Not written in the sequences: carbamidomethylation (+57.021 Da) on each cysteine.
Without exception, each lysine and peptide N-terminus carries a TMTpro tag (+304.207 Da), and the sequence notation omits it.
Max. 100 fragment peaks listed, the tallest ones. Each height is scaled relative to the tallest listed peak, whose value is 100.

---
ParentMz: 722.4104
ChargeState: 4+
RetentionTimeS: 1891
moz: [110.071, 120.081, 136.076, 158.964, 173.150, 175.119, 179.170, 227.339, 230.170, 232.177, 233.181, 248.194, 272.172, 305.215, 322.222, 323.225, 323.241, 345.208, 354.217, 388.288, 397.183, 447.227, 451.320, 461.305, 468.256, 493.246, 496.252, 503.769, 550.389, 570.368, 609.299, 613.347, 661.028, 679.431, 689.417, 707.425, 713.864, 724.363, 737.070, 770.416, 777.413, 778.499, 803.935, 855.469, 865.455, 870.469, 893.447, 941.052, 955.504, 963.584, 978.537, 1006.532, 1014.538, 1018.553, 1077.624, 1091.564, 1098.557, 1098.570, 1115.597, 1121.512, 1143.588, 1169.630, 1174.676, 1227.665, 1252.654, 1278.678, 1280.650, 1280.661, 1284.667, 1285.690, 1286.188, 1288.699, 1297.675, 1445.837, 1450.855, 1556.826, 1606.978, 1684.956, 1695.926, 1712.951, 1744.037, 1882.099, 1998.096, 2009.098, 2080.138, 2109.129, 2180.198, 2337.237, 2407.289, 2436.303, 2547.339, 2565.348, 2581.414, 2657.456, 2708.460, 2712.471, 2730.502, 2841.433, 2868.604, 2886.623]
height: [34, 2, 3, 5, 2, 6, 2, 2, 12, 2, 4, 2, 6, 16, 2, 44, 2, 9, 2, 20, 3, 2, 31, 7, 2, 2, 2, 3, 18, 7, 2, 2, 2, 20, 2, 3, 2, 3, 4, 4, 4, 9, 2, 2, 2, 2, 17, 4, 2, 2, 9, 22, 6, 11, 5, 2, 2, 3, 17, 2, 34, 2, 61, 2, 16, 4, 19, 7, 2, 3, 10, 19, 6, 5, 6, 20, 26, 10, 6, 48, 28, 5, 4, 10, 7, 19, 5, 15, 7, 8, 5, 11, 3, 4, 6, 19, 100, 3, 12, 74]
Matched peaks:
2886.623,p
1174.676,y_9
1712.951,b_10
110.071,immonium H
1143.588,b_8
451.320,y_1
1744.037,y_11
1606.978,y_10
1006.532,b_7
679.431,y_3
2109.129,b_15
1280.650,b_9
550.389,y_2
893.447,b_6
1115.597,a_8
1252.654,a_9
305.215,cleaved tag
2337.237,b_17
1684.956,a_10
778.499,y_4
978.537,a_7
2436.303,b_18
570.368,int HK
1695.926,b_10-17
1077.624,y_8
941.052,y_12^2+
707.425,int HHK
397.183,int PGGGQ
963.584,y_6
609.299,b_3
865.455,a_6
496.252,int PGGGQV
661.028,b_14^3+
Matches:
1) CGSLGNIHHKPGGGQVEVK - 0.99
Modifications: only the fixed ones
Monoisotopic mass: 2885.6116 Da
Precursor mass error: +0.3 ppm
Share of listed intensity explained: 55%
Bond coverage: 13 of 18
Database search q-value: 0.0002
Order taken from the database: C1-S3, L4-N6

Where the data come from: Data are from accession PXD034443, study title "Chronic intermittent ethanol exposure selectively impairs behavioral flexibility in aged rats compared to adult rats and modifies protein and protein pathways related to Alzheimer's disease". The biological source of the sample is Rattus norvegicus. Digested with trypsin. Spectrometer: Q Exactive HF.